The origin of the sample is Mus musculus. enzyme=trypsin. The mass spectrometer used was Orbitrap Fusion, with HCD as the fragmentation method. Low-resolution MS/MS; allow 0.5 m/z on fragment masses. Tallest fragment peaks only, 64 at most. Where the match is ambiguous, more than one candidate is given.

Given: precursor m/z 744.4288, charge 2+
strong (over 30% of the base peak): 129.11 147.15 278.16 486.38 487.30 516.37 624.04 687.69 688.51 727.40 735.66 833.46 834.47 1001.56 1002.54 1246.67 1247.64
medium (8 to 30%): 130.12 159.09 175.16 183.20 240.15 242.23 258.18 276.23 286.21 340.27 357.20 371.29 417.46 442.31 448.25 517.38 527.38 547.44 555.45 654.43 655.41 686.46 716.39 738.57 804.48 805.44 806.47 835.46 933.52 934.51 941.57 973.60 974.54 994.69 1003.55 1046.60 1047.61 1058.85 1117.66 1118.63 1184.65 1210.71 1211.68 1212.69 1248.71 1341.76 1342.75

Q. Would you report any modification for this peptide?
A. No modifications to list.

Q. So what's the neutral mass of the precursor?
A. Take the m/z, subtract 1.00728, multiply what remains by 2, and you get 1486.843 Da.

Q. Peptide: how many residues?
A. The peptide has 13 residues.

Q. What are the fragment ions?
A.
147.15  y1
278.16  y2
448.25  y4
547.44  y5
804.48  y7
933.52  y8
1046.60  y9
1117.66  y10
1246.67  y11
624.04  y11^2
242.23  b2
371.29  b3
442.31  b4
555.45  b5
941.57  b8
1210.71  b11
1341.76  b12
129.11  y1-H2O
527.38  a5
735.66  parent-H2O^2
934.51  y8+i
1118.63  y10+i
1211.68  b11+i
1247.64  y11+i
1342.75  b12+i

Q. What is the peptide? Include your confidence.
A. LKEALEKEVGIMK 99%